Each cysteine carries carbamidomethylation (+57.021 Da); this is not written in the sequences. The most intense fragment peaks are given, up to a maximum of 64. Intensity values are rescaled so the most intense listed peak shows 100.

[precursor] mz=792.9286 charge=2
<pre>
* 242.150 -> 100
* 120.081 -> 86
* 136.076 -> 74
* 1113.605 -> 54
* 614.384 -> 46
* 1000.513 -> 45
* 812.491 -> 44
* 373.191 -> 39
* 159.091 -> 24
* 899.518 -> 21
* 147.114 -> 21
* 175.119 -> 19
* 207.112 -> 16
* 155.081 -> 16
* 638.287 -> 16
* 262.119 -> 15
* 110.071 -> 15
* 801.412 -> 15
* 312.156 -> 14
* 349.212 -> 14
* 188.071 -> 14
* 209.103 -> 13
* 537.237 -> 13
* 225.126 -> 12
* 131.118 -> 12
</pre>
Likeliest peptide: LQMVIAQLEQQQR
Estimated confidence: firm
Modifications: none | Molecular formula: C67H117N21O21S | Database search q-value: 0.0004 | Order not shown by the fragments: L1-Q2, A6-Q7, L8-Q12
Fragment matches: 242.150 b2, 1113.605 y9, 1000.513 y8, 373.191 b3, 175.119 y1, 801.412 y6, 225.126 b2-NH3
Likely co-fragmented peptide: AHAEQTWYSFQESPTPSAIVK (3+, m/z 793.05): 147.114 y1, 209.103 b2, 614.384 y6, 638.287 b6, 812.491 y8, 899.518 y9

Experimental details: Material from Caenorhabditis elegans was analysed. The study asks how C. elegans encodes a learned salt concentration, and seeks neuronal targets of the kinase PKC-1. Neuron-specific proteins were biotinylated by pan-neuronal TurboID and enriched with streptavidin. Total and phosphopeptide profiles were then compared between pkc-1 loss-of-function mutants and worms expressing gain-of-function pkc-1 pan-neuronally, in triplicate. Sample conditions: material: whole animals, neuronal proteins labelled by TurboID; genotype: pan-neuronal pkc-1(A160E) gain of function; pan-neuronal TurboID; time: young adult; extract: streptavidin-enriched proteins, total peptides. The digestion used trypsin. Acquisition: HCD on Q Exactive HF.